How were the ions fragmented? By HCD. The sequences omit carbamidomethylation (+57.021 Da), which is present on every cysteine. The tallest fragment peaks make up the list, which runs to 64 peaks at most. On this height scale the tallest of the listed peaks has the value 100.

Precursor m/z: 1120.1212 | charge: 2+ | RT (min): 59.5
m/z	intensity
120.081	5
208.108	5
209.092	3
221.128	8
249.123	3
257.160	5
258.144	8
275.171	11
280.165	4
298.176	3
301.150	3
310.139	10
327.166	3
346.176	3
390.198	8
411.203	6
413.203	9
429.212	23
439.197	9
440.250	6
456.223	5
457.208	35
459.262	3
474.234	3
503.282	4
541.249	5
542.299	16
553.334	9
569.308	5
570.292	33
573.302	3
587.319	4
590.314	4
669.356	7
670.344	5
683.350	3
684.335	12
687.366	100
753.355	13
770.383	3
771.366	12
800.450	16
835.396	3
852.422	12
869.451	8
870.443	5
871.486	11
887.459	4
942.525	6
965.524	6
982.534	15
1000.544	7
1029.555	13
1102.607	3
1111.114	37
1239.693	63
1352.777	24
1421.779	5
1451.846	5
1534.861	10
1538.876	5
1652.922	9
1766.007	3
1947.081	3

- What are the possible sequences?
  QPTFINSVLPISAALPSLDQK
Chance of being right: 0.99

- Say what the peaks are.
  120.081 (F immonium) | 208.108 (b2-18) | 209.092 (b2-17) | 221.128 (internal-TF-28) | 249.123 (internal-TF) | 257.160 (y2-18) | 258.144 (y2-17) | 275.171 (y2) | 280.165 (internal-PIS-18) | 298.176 (internal-PIS) | 301.150 (internal-NSV) | 310.139 (b3-17) | 327.166 (b3) | 346.176 (internal-PTF) | 390.198 (y3) | 413.203 (internal-PSLD) | 440.250 (internal-PISAA) | 456.223 (b4-18) | 457.208 (b4-17) | 459.262 (internal-PTFI) | 474.234 (b4) | 503.282 (y4) | 553.334 (internal-PISAAL) | 569.308 (b5-18) | 570.292 (b5-17) | 573.302 (internal-PTFIN) | 587.319 (b5) | 590.314 (y5) | 669.356 (y6-18) | 670.344 (y6-17) | 683.350 (b6-18) | 684.335 (b6-17) | 687.366 (y6) | 770.383 (b7-18) | 771.366 (b7-17) | 800.450 (y7) | 869.451 (b8-18) | 870.443 (b8-17) | 871.486 (y8) | 887.459 (b8) | 942.525 (y9) | 982.534 (b9-18) | 1000.544 (b9) | 1029.555 (y10) | 1111.114 (parent-18^2) | 1239.693 (y12) | 1352.777 (y13) | 1421.779 (b14-18) | 1451.846 (y14) | 1534.861 (b15-18) | 1538.876 (y15) | 1652.922 (y16) | 1766.007 (y17)

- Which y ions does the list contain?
  y2, y3, y4, y5, y6, y7, y8, y9, y10, y12, y13, y14, y15, y16 and y17.

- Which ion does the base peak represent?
  The annotation at m/z 687.366 is y6, which stands for the last 6 residues (PSLDQK), charge 1+.

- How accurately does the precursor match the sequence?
  The error is +0.8 ppm, given a calculated m/z of 1120.1203.

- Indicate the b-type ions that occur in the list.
  b3, b4, b5, b8 and b9.